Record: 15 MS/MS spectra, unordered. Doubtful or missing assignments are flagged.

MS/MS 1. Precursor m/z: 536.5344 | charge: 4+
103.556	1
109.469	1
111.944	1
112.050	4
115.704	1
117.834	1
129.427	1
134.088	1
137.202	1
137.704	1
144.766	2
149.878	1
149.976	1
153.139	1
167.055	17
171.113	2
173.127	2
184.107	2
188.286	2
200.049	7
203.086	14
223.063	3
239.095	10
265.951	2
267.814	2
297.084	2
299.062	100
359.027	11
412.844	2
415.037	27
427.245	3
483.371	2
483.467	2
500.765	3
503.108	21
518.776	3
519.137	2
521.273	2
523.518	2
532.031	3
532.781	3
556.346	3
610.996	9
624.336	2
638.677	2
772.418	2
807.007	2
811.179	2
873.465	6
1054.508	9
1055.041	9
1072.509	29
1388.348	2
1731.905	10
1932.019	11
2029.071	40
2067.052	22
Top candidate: NPTVTKES[+79.9663]PKKPAAQEPLK (prob. 0.85)
Mass error: -0.0 ppm
Peak assignments: [(427.245, "y8++"), (1731.905, "y15"), (610.996, "y16+++"), (1932.019, "y17"), (2029.071, "y18"), (624.336, "b6-NH3"), (184.107, "a2"), (532.031, "precursor-H2O++++")]

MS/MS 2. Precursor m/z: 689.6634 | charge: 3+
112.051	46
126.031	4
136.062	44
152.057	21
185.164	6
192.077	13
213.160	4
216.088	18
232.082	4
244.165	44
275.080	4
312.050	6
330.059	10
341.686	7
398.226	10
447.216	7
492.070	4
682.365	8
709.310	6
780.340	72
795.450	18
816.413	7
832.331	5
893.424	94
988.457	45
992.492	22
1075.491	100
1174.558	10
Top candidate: NRLS[+79.9663]SAALVSGDNTEEVPK (prob. 0.50); NRLSS[+79.9663]AALVSGDNTEEVPK (prob. 0.40)
Peak assignments (first sequence): [(244.165, "y2"), (816.413, "y7"), (988.457, "y9"), (1075.491, "y10"), (1174.558, "y11"), (780.340, "b7"), (893.424, "b8"), (447.216, "b8++"), (992.492, "b9"), (682.365, "b7-H3PO4"), (341.686, "b7-H3PO4++"), (795.450, "b8-H3PO4"), (398.226, "b8-H3PO4++"), (185.164, "internal LV-CO"), (213.160, "internal LV")]

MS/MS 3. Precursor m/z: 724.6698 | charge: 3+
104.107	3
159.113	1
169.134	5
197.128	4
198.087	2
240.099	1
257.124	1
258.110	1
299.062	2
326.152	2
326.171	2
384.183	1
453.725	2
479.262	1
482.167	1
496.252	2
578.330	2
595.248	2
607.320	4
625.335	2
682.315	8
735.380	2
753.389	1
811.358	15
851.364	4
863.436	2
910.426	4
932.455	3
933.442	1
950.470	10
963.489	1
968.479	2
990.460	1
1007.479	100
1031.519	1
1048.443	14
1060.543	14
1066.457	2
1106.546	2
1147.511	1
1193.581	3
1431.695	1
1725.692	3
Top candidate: TS[+79.9663]VNLQQQSVPVEGESYAR (prob. 0.70); T[+79.9663]SVNLQQQSVPVEGESYAR (prob. 0.30)
Peak assignments (first sequence): [(496.252, "y4"), (682.315, "y6"), (811.358, "y7"), (910.426, "y8"), (1007.479, "y9"), (1106.546, "y10"), (1193.581, "y11"), (482.167, "b4"), (595.248, "b5"), (851.364, "b7"), (1066.457, "b9"), (990.460, "y9-NH3"), (1431.695, "y13-H2O"), (384.183, "b4-H3PO4"), (625.335, "b6-H3PO4"), (753.389, "b7-H3PO4"), (968.479, "b9-H3PO4"), (1048.443, "b9-H2O"), (1147.511, "b10-H2O"), (169.134, "internal VP-CO"), (197.128, "internal VP"), (257.124, "internal QQ"), (326.171, "internal PVE")]

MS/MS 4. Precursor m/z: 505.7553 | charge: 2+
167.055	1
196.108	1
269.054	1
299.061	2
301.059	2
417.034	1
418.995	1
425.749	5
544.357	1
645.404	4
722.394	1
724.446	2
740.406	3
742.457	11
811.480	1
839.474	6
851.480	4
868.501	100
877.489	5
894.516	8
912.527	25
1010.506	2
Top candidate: TS[+79.9663]PTQLRK (prob. 0.70); T[+79.9663]SPTQLRK (prob. 0.20)
Peak assignments (first sequence): [(544.357, "y4"), (645.404, "y5"), (742.457, "y6"), (269.054, "b2"), (724.446, "y6-H2O"), (811.480, "y7-H3PO4"), (1010.506, "precursor")]

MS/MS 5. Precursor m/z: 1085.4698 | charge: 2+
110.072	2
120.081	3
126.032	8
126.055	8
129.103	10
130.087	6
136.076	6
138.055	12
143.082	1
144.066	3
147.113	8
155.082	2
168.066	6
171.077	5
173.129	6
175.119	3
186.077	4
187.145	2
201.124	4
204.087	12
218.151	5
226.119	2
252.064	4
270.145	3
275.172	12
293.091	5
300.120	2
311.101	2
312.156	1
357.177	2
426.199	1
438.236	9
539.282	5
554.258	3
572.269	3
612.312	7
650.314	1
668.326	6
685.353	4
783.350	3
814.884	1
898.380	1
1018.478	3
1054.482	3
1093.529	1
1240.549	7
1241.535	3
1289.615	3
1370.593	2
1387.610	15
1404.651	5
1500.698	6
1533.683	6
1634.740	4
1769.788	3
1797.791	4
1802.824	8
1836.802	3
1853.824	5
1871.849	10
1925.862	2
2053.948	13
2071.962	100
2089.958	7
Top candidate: SIS[+79.9663]SSQLFGERDDETYGAK (prob. 0.75); S[+79.9663]ISSSQLFGERDDETYGAK (prob. 0.10); SISS[+79.9663]SQLFGERDDETYGAK (prob. 0.10)
Peak assignments (first sequence): [(147.113, "y1"), (218.151, "y2"), (275.172, "y3"), (438.236, "y4"), (539.282, "y5"), (668.326, "y6"), (783.350, "y7"), (898.380, "y8"), (1054.482, "y9"), (1240.549, "y11"), (1500.698, "y13"), (814.884, "y14++"), (1802.824, "y16"), (201.124, "b2"), (129.103, "y1-H2O"), (130.087, "y1-NH3"), (650.314, "y6-H2O"), (1370.593, "y12-NH3"), (1871.849, "y17-H3PO4"), (270.145, "b3-H3PO4"), (357.177, "b4-H3PO4"), (572.269, "b6-H3PO4"), (685.353, "b7-H3PO4"), (1018.478, "b10-H3PO4"), (1289.615, "b12-H3PO4"), (1404.651, "b13-H3PO4"), (1533.683, "b14-H3PO4"), (1634.740, "b15-H3PO4"), (1797.791, "b16-H3PO4"), (1925.862, "b18-H3PO4"), (173.129, "a2"), (120.081, "immonium F"), (136.076, "immonium Y")]

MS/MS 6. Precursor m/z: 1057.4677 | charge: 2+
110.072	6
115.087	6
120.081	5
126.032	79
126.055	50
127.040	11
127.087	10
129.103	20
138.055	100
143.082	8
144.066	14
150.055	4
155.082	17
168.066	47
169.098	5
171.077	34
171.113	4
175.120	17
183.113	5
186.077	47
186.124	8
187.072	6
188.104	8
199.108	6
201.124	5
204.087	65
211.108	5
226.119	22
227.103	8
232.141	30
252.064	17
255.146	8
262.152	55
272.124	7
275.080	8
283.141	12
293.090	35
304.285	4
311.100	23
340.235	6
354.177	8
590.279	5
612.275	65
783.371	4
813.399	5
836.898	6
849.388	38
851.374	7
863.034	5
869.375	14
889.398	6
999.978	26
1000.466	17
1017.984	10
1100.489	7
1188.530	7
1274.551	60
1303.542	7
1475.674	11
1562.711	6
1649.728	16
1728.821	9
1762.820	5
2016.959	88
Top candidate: KGS[+79.9663]ISSSISSTSETASFDSR (prob. 0.40); KGSIS[+79.9663]SSISSTSETASFDSR (prob. 0.25); KGSISSS[+79.9663]ISSTSETASFDSR (prob. 0.15); KGSISS[+79.9663]SISSTSETASFDSR (prob. 0.15)
Peak assignments (first sequence): [(175.120, "y1"), (262.152, "y2"), (783.371, "y7"), (1100.489, "y10"), (1274.551, "y12"), (186.124, "b2"), (169.098, "b2-NH3"), (255.146, "b3-H3PO4"), (120.081, "immonium F")]

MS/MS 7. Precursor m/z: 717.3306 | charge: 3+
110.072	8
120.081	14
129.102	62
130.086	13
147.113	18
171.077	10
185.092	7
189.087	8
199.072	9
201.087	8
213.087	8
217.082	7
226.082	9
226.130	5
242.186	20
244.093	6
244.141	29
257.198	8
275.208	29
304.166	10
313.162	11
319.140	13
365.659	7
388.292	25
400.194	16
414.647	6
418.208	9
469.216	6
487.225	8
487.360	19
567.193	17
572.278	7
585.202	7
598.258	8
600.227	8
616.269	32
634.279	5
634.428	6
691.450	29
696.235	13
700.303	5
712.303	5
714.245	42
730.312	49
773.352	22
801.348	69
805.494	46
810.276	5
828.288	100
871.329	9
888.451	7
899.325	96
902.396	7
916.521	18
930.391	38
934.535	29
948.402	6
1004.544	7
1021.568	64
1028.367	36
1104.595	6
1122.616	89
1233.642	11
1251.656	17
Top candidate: RSS[+79.9663]SSENAETSENGFVLKK (prob. 0.65); RSSS[+79.9663]SENAETSENGFVLKK (prob. 0.15); RS[+79.9663]SSSENAETSENGFVLKK (prob. 0.10); RSSSS[+79.9663]ENAETSENGFVLKK (prob. 0.10)
Peak assignments (first sequence): [(147.113, "y1"), (275.208, "y2"), (388.292, "y3"), (487.360, "y4"), (634.428, "y5"), (691.450, "y6"), (805.494, "y7"), (934.535, "y8"), (1021.568, "y9"), (1122.616, "y10"), (1251.656, "y11"), (244.141, "b2"), (585.202, "b5"), (714.245, "b6"), (828.288, "b7"), (414.647, "b7++"), (899.325, "b8"), (1028.367, "b9"), (129.102, "y1-H2O"), (130.086, "y1-NH3"), (257.198, "y2-H2O"), (916.521, "y8-H2O"), (1004.544, "y9-NH3"), (1104.595, "y10-H2O"), (1233.642, "y11-H2O"), (226.130, "b2-H2O"), (313.162, "b3-H3PO4"), (400.194, "b4-H3PO4"), (487.225, "b5-H3PO4"), (567.193, "b5-H2O"), (616.269, "b6-H3PO4"), (696.235, "b6-H2O"), (730.312, "b7-H3PO4"), (810.276, "b7-H2O"), (365.659, "b7-H3PO4++"), (801.348, "b8-H3PO4"), (930.391, "b9-H3PO4"), (871.329, "a8"), (171.077, "internal TS-H2O"), (189.087, "internal TS"), (199.072, "internal SE-H2O"), (201.087, "internal AE"), (217.082, "internal SE"), (226.082, "internal EN-H2O"), (242.186, "internal LK"), (244.093, "internal EN"), (304.166, "internal GFV"), (319.140, "internal NGF"), (418.208, "internal NGFV"), (120.081, "immonium F")]

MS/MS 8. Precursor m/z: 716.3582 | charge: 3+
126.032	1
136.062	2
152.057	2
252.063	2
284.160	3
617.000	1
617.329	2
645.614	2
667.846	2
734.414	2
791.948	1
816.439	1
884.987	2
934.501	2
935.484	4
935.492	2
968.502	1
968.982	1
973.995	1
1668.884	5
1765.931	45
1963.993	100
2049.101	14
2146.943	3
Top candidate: IST[+79.9663]PSNNTRPVDAAQVQLR (prob. 0.45); IS[+79.9663]TPSNNTRPVDAAQVQLR (prob. 0.40)
Peak assignments (first sequence): [(734.414, "y13++"), (1668.884, "y15"), (1765.931, "y16"), (973.995, "y17++"), (968.502, "y18-H3PO4++"), (284.160, "b3-H3PO4")]

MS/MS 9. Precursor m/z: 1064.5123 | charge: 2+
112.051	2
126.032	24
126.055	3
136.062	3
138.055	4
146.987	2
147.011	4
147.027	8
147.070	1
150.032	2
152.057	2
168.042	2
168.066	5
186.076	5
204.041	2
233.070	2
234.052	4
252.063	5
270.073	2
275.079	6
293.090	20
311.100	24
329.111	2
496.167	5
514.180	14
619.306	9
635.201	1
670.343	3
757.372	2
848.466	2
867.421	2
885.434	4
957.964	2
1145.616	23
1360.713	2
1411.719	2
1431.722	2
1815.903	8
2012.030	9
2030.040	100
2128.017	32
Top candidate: TLSLS[+79.9663]DASQPSLTKPSNSSK (prob. 0.35); TLS[+79.9663]LSDASQPSLTKPSNSSK (prob. 0.25); T[+79.9663]LSLSDASQPSLTKPSNSSK (prob. 0.25)
Peak assignments (first sequence): [(619.306, "y6"), (1145.616, "y11"), (1360.713, "y13"), (1431.722, "y14"), (1815.903, "y18-H3PO4"), (670.343, "b7-H3PO4"), (757.372, "b8-H3PO4"), (885.434, "b9-H3PO4"), (1411.719, "b14-H3PO4"), (2128.017, "precursor")]

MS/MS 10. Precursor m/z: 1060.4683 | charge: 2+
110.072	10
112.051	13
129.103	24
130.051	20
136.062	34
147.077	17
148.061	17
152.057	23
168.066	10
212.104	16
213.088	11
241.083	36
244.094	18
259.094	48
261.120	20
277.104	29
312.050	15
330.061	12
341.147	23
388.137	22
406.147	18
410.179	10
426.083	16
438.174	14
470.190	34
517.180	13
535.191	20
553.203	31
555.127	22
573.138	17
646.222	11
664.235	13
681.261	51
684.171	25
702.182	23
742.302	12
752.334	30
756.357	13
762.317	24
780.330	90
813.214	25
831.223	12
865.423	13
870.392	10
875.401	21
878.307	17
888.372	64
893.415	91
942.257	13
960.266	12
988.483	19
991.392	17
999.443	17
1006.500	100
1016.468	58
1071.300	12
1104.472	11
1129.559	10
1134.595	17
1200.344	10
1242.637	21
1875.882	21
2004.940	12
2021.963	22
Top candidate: S[+79.9663]SGSHDQVIIKPNEESANQ (prob. 0.70); SSGS[+79.9663]HDQVIIKPNEESANQ (prob. 0.20); SS[+79.9663]GSHDQVIIKPNEESANQ (prob. 0.05)
Peak assignments (first sequence): [(147.077, "y1"), (261.120, "y2"), (888.372, "y8"), (1016.468, "y9"), (1129.559, "y10"), (1242.637, "y11"), (878.307, "b8"), (991.392, "b9"), (1104.472, "b10"), (130.051, "y1-NH3"), (244.094, "y2-NH3"), (999.443, "y9-NH3"), (438.174, "b5-H3PO4"), (553.203, "b6-H3PO4"), (681.261, "b7-H3PO4"), (780.330, "b8-H3PO4"), (893.415, "b9-H3PO4"), (1006.500, "b10-H3PO4"), (1134.595, "b11-H3PO4"), (1875.882, "b18-H3PO4"), (212.104, "internal PN"), (241.083, "internal EE-H2O"), (259.094, "internal EE"), (341.147, "internal PNE"), (470.190, "internal PNEE"), (110.072, "immonium H")]

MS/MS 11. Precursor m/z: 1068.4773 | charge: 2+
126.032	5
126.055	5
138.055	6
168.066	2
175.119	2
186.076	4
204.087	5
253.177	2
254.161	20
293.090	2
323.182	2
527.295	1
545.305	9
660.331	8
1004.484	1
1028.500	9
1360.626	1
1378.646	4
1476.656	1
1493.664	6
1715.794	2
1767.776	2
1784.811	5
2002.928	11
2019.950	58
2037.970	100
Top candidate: RPS[+79.9663]SGNNNLNNIDDEQLR (prob. 0.85)
Mass error: +0.4 ppm
Peak assignments: [(175.119, "y1"), (545.305, "y4"), (660.331, "y5"), (1715.794, "y15"), (254.161, "b2"), (527.295, "y4-H2O"), (1784.811, "y16-H3PO4"), (323.182, "b3-H3PO4"), (1378.646, "b13-H3PO4"), (1493.664, "b14-H3PO4")]

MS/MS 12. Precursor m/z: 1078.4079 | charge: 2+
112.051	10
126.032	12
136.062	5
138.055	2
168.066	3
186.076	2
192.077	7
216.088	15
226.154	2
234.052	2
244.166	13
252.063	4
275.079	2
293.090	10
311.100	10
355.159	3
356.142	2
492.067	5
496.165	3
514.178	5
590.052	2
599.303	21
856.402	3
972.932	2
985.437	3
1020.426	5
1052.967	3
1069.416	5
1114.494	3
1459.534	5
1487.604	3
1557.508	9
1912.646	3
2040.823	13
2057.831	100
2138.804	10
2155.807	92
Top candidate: DKES[+79.9663]EDEEEEEQPEEPK (prob. 0.90)
Mass error: +0.5 ppm
Peak assignments: [(244.166, "y2"), (599.303, "y5"), (856.402, "y7"), (985.437, "y8"), (1114.494, "y9"), (1487.604, "y12"), (1557.508, "b12"), (1912.646, "b15"), (226.154, "y2-H2O"), (355.159, "b3-H2O"), (356.142, "b3-NH3"), (1459.534, "b12-H3PO4"), (2155.807, "precursor")]

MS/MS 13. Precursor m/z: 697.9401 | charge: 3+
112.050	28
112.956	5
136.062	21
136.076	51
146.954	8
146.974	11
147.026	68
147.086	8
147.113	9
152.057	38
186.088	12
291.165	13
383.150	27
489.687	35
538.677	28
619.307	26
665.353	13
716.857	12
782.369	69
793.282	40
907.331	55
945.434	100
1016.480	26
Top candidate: RGS[+79.9663]DDS[+79.9663]INAAYYDNVGSK (prob. 0.90)
Mass error: +0.1 ppm
Peak assignments: [(147.113, "y1"), (291.165, "y3"), (619.307, "y6"), (782.369, "y7"), (945.434, "y8"), (1016.480, "y9"), (538.677, "b9++"), (793.282, "b7-H3PO4"), (907.331, "b8-H3PO4"), (489.687, "b9-H3PO4++"), (186.088, "internal NA"), (136.076, "immonium Y")]

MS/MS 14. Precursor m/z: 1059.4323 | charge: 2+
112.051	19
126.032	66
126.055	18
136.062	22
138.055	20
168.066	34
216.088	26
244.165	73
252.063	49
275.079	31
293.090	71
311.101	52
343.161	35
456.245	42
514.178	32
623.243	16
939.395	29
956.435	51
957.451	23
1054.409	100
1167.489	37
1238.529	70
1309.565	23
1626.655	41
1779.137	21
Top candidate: ATTSMSDDAAIDSTQS[+79.9663]PDPK (prob. 0.90)
Mass error: -0.3 ppm
Peak assignments: [(244.165, "y2"), (456.245, "y4"), (623.243, "y5"), (1054.409, "y9"), (1167.489, "y10"), (1238.529, "y11"), (1309.565, "y12"), (1626.655, "y15"), (956.435, "y9-H3PO4"), (343.161, "b4-H2O")]

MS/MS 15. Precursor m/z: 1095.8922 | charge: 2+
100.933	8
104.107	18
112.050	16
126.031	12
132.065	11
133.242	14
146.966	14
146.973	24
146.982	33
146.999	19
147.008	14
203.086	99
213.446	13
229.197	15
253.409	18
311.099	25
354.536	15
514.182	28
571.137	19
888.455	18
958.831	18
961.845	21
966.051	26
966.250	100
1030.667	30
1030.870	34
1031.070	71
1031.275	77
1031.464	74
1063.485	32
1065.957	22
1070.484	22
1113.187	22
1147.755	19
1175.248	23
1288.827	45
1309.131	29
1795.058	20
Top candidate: no peptide assigned

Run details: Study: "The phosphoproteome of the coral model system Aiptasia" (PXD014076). Sample organism: Exaiptasia diaphana. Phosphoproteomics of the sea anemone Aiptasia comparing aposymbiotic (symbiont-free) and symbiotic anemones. Digested with trypsin. These are deconvoluted peaks, so an ion of higher charge, the precursor included, can appear at its 1+ m/z.